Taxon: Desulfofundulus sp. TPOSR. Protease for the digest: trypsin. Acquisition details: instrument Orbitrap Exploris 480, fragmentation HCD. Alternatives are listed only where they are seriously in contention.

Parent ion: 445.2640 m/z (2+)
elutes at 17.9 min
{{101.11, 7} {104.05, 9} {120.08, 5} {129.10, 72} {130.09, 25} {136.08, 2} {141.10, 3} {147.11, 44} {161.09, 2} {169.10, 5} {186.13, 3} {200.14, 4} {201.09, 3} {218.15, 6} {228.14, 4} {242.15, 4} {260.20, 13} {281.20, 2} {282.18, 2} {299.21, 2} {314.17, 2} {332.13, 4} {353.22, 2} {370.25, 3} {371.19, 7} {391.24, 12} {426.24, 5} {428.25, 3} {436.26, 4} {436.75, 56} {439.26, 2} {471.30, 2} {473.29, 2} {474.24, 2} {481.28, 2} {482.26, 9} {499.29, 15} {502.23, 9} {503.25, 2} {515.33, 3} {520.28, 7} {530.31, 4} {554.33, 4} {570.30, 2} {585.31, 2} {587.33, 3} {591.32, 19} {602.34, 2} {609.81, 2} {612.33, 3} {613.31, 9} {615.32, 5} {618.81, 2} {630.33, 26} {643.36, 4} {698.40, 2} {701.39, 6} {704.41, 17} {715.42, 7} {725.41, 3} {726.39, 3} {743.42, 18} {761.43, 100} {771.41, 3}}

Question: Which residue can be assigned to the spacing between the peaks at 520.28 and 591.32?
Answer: The peaks are 71.04 apart, matching alanine (A) with residue mass 71.04.

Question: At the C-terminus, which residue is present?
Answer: K (lysine).

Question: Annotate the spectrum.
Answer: 147.11: y(1) +K, 260.20: y(2) +L, 391.24: y(3) +M, 520.28: y(4) +E, 591.32: y(5) +A, 704.41: y(6) +L, 761.43: y(7) +G, 186.13: b(2) +KG, 299.21: b(3) +L, 370.25: b(4) +A, 499.29: b(5) +E, 630.33: b(6) +M, 743.42: b(7) +L, 129.10: y(1)-H2O, 130.09: y(1)-NH3, 169.10: b(2)-NH3, 281.20: b(3)-H2O, 282.18: b(3)-NH3, 353.22: b(4)-NH3, 481.28: b(5)-H2O, 482.26: b(5)-NH3, 613.31: b(6)-NH3, 725.41: b(7)-H2O, 726.39: b(7)-NH3, 101.11: a(1), 471.30: a(5), 602.34: a(6), 715.42: a(7), 436.26: precursor-H2O++, 436.75: precursor-NH3++, 201.09: int AE, 242.15: int GLA, 314.17: int LAE, 332.13: int AEM, 371.19: int GLAE, 104.05: immonium M

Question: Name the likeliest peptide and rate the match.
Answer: KGLAEMLK
Estimated confidence: 0.99

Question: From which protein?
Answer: Pyridoxal 5'-phosphate synthase subunit PdxS (pdxS, A0A6N7IUA0, Desulfofundulus thermobenzoicus), residues 11 to 18 (shared; other genes: 1).

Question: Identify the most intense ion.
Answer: Identity of m/z 761.43: y(7) - the last 7 residues (GLAEMLK), charge 1+.